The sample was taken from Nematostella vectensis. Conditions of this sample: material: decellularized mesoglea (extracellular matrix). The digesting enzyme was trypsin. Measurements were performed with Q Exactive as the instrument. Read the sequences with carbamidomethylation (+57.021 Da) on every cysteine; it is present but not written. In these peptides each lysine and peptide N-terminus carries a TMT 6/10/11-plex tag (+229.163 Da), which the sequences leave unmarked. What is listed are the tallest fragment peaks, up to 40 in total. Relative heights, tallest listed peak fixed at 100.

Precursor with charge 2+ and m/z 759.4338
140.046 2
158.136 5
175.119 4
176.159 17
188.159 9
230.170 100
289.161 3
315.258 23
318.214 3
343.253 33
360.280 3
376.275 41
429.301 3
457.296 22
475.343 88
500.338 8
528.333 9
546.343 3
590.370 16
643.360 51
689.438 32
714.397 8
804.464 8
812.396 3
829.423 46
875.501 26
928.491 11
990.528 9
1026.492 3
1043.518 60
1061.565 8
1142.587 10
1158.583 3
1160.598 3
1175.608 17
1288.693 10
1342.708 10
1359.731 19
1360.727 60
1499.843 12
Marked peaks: 376.275 -> y1 +K; 475.343 -> y2 +V; 590.370 -> y3 +D; 689.438 -> y4 +V; 804.464 -> y5 +D; 875.501 -> y6 +A; 990.528 -> y7 +D; 1061.565 -> y8 +A; 1175.608 -> y9 +N; 343.253 -> b1 +L; 457.296 -> b2 +N; 528.333 -> b3 +A; 643.360 -> b4 +D; 714.397 -> b5 +A; 829.423 -> b6 +D; 928.491 -> b7 +V; 1043.518 -> b8 +D; 1142.587 -> b9 +V; 1158.583 -> y9-NH3; 812.396 -> b6-NH3; 1026.492 -> b8-NH3; 315.258 -> a1; 429.301 -> a2; 500.338 -> a3; 230.170 -> intact tag
Putative peptide: LNADADVDVK
Confidence: 0.99
Mods: only the fixed ones; Elemental formula: C60[13C]8H114N14[15N]2O22; Calculated monoisotopic mass: 1516.8503 Da; Mass error: +1.8 ppm; Share of listed intensity explained: 80%; Bonds covered: 9 of 9; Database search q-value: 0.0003; Protein's organism: Nematostella vectensis; Precursor neutral mass: 1516.853 Da; Order taken from the database: none